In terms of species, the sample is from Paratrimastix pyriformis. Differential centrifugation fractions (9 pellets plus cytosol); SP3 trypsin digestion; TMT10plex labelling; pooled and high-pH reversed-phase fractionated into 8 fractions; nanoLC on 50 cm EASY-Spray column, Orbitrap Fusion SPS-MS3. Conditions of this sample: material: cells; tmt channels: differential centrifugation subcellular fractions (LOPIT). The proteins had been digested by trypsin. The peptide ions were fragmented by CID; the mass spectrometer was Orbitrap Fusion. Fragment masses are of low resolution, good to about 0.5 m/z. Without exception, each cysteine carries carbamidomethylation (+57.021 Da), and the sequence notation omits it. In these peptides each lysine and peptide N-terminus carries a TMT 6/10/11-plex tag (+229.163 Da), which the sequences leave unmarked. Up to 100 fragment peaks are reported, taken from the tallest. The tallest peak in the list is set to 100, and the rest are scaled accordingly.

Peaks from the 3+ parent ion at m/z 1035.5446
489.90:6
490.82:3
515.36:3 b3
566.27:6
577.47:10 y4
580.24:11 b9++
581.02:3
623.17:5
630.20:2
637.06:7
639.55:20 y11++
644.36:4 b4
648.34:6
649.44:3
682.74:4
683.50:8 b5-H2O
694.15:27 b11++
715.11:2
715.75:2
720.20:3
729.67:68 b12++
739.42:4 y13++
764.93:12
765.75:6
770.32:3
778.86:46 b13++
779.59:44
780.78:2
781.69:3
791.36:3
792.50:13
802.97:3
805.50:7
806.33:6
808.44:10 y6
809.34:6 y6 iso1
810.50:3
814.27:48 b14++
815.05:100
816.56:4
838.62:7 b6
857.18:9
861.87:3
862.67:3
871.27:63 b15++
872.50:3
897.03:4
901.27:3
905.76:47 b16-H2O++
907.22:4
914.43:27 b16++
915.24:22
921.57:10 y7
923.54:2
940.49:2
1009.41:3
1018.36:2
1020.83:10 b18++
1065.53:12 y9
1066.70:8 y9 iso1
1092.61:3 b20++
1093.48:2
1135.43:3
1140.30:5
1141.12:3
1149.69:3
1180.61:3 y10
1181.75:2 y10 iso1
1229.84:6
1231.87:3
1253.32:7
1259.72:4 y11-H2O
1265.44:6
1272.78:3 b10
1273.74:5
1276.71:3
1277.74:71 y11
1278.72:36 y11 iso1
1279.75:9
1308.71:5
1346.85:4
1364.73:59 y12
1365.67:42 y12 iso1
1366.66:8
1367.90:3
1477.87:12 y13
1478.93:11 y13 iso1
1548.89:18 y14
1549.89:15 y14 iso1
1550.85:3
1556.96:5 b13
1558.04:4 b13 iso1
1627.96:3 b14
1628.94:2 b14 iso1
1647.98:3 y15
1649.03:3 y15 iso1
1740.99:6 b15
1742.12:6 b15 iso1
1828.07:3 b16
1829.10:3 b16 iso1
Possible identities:
1. TALEGHTGYINAVAISPDGSLCASGGK - 99%
Mods: only the fixed ones
Chemical formula: C128[13C]8H220N34[15N]2O44S
Calculated monoisotopic mass: 3103.6014 Da
Precursor error: +3.4 ppm
Intensity explained: 66%
Cleavages seen: 16 of 26
Protein match: Guanine nucleotide-binding protein (PAPYR_234, A0ABQ8UVT2)
Protein positions: 190-216
Species: Paratrimastix pyriformis
Neutral mass: 3103.612 Da
Order taken from the database: T1-L3, G5-H6, T7-Y9, G19-S20, C22-A23, S24-K27